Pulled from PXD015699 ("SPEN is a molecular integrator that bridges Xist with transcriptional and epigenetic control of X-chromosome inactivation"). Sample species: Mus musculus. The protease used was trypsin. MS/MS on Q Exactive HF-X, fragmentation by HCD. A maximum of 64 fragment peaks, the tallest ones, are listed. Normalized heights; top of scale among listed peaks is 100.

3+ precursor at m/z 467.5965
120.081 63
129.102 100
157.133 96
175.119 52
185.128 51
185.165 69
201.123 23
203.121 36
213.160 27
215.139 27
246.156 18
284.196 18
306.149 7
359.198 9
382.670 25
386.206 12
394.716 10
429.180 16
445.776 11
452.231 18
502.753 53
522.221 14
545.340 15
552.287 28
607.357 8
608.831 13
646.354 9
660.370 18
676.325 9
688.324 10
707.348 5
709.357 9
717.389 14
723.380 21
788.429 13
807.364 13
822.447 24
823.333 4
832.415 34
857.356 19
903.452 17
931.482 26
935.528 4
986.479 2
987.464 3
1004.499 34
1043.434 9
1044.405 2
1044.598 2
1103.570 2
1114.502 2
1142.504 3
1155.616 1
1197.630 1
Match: ALLVTDQDEKLR - 99%
Molecular formula: C60H105N17O21; Mass error: +0.4 ppm; Share of listed intensity explained: 38%; Backbone bonds with an ion: 8 of 11; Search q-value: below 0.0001; Protein match: Ubiquitin carboxyl-terminal hydrolase 8 (Usp8, Q80U87); Residues: 362-373; Taxon: Mus musculus; Observed mass: 1399.768 Da; Order taken from the database: A1-L2, E9-L11
Fragment annotation: 157.133 a(2)+, 175.119 y(1)+, 185.128 b(2)+, 386.206 y(6)-NH3++, 394.716 y(6)++, 452.231 y(7)++, 502.753 y(8)++, 545.340 y(4)+, 552.287 y(9)++, 608.831 y(10)++, 660.370 y(5)+, 788.429 y(6)+, 903.452 y(7)+, 1004.499 y(8)+, 1103.570 y(9)+
Another precursor seems to contribute: ISKESEDFIVEQYKR (4+), giving 201.123 b(2)+, 723.380 y(5)+, 822.447 y(6)+, 935.528 y(7)+, 1197.630 y(9)+